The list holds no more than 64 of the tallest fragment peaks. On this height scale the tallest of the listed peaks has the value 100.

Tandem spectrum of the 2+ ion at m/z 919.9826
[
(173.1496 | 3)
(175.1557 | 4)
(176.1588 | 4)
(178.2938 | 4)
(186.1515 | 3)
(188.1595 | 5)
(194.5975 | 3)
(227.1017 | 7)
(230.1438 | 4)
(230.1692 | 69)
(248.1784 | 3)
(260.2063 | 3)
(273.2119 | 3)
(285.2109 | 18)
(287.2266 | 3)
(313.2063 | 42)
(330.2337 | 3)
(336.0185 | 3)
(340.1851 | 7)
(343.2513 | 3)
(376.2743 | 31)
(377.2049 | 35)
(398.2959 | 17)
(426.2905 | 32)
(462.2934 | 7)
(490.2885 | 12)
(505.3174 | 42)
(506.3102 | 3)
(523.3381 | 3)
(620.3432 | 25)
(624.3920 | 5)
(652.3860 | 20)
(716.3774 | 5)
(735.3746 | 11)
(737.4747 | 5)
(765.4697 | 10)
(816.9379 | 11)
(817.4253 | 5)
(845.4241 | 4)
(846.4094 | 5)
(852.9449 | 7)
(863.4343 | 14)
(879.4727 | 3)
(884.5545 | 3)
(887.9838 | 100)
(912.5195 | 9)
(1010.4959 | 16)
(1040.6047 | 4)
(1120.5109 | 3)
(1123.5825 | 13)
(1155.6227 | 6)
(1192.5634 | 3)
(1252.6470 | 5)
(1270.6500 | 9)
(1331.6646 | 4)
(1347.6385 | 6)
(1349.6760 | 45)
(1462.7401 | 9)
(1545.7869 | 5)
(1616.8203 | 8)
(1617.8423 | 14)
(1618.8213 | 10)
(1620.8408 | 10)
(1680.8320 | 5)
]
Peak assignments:
230.1692: intact tag
340.1851: LPE internal
376.2743: y1
377.2049: b1
426.2905: b2-CH4SO
462.2934: a2
490.2885: b2
505.3174: y2
620.3432: y3
652.3860: b4-CH4SO
716.3774: b4
735.3746: y4
765.4697: b5-CH4SO
845.4241: y5-H2O
846.4094: y5-NH3
863.4343: y5
887.9838: precursor-CH4SO^2
1010.4959: y6
1123.5825: y7
1155.6227: b8-CH4SO
1270.6500: b9-CH4SO
1331.6646: y9-H2O
1349.6760: y9
Peptide matches:
* (+229.16)-M(+15.99)LPELFQDDEK(+229.16)	99%
Modified residues: a TMT 6/10/11-plex tag on the N-terminus, oxidation on M1 and a TMT 6/10/11-plex tag on K11 | Elemental formula: C76[13C]8H133N15[15N]2O26S | Theoretical neutral mass: 1837.9537 Da | Error: -1.7 ppm | Matched intensity: 66% | Cleavages seen: 9 of 10 | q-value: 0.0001 | Precursor neutral mass: 1837.951 Da

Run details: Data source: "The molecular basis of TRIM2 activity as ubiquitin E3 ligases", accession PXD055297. Species in the dataset: Homo sapiens and Mus musculus. Conditions of this sample: method: TMT isobaric labelling, high pH reversed-phase fractionation, nanoLC-MS/MS DDA; fraction: fraction 11. The protein sample was treated with trypsin for digestion. For these spectra the fragmentation method was HCD.